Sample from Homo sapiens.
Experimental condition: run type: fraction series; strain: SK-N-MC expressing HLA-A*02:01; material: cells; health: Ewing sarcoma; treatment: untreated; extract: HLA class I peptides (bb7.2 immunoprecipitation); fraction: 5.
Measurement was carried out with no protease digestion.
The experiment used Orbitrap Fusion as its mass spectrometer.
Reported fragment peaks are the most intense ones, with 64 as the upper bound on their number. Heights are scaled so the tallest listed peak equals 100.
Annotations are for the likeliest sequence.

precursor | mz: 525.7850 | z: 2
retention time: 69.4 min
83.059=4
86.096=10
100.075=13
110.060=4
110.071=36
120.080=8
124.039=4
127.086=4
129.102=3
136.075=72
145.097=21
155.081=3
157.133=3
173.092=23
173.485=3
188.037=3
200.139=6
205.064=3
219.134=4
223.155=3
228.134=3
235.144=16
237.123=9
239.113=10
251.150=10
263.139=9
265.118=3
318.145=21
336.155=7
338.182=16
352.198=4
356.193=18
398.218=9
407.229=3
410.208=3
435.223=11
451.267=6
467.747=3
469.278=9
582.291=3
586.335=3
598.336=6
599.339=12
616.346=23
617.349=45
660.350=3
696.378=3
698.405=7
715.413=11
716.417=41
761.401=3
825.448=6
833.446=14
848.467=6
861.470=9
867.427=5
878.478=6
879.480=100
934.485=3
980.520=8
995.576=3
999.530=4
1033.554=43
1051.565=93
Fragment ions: immonium L/I (86.096), y1-H2O+ (100.075), immonium H (110.071), immonium F (120.080), immonium Y (136.075), a2+ (145.097), b2-H2O+ (155.081), b2+ (173.092), y2+ (219.134), y4++ (235.144), b3-H2O+ (318.145), b3+ (336.155), y3-H2O+ (338.182), int. LHT (352.198), y3+ (356.193), int. FLH (398.218), a4+ (407.229), int. YVF (410.208), b4+ (435.223), y4-H2O+ (451.267), y4+ (469.278), b5+ (582.291), y5-H2O+ (598.336), y5+ (616.346), y6+ (715.413), y7+ (878.478)
Potential peptides:
- ATYVFLHTV, 99%
Chemical formula: C51H75N11O13; Calculated monoisotopic mass: 1049.5546 Da; Precursor mass error: +0.8 ppm; Share of listed intensity explained: 42%; From protein: ORM1-like protein 2 (ORMDL2, Q53FV1); Position in protein: 59-67; Neutral mass: 1049.555 Da; Stretches of unproven order: A1-T2, T8-V9